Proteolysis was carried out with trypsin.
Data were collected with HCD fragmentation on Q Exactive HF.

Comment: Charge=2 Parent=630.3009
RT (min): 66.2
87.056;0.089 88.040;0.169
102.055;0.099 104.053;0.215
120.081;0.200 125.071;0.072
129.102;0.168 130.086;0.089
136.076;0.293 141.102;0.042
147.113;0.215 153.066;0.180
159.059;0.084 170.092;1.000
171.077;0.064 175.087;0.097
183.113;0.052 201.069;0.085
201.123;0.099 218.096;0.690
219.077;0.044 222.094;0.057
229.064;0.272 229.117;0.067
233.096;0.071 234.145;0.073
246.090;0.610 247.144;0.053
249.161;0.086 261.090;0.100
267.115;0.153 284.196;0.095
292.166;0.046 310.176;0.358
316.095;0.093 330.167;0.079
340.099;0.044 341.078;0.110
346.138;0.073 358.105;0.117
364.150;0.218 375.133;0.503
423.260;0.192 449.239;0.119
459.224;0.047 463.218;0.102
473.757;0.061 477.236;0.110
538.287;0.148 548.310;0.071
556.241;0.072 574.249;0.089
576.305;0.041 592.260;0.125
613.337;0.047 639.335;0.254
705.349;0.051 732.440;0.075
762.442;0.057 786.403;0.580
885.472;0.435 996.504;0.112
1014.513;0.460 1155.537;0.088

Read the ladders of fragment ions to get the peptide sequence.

Precursor m/z 630.3009 at 2+ works out to 1258.587 Da neutral mass.

The y series goes from the C-terminus, and its starting value is water plus a proton (19.018):
y1 147.113: +128.095 = K
y2 310.176: +163.063 = Y
y3 423.260: +113.084 = L/I
y4 538.287: +115.027 = D
y5 639.335: +101.048 = T
y6 786.403: +147.068 = F
y7 885.472: +99.069 = V
y8 1014.513: +129.041 = E
Intact peptide (MH+) less the final y ion: 245.08 = maybe M + N; order not shown

With a proton (1.007) as the starting point, the b ladder from the N-terminus reads:
b2 246.090: +245.083 = maybe M + N; order not shown
b3 375.133: +129.043 = E

Combined: <245.083>EVFTDLYK. These steps give only the mass of each gap. Mass does not tell L from I, so L stands for either.

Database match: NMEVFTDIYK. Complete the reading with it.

- NM: calculated 245.083, observed 245.083
The peptide's calculated mass is 1258.590 Da.

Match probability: 99%
Fragment annotation: a1+ 87.056; imm. D 88.040; imm. E 102.055; imm. M 104.053; imm. F 120.081; y1-H2O+ 129.102; y1-NH3+ 130.086; imm. Y 136.076; y1+ 147.113; int. EV-CO 201.123; a2+ 218.096; b2-NH3+ 229.064; int. EV 229.117; int. ME-CO 233.096; b2+ 246.090; int. VF 247.144; int. ME 261.090; y2-H2O+ 292.166; y2+ 310.176; int. TDI 330.167; int. FTD-H2O 346.138; b3-NH3+ 358.105; int. FTD 364.150; b3+ 375.133; y3+ 423.260; int. VFTD 463.218; int. EVFT 477.236; y4+ 538.287; y5+ 639.335; y6+ 786.403; y7+ 885.472; y8-H2O+ 996.504; y8+ 1014.513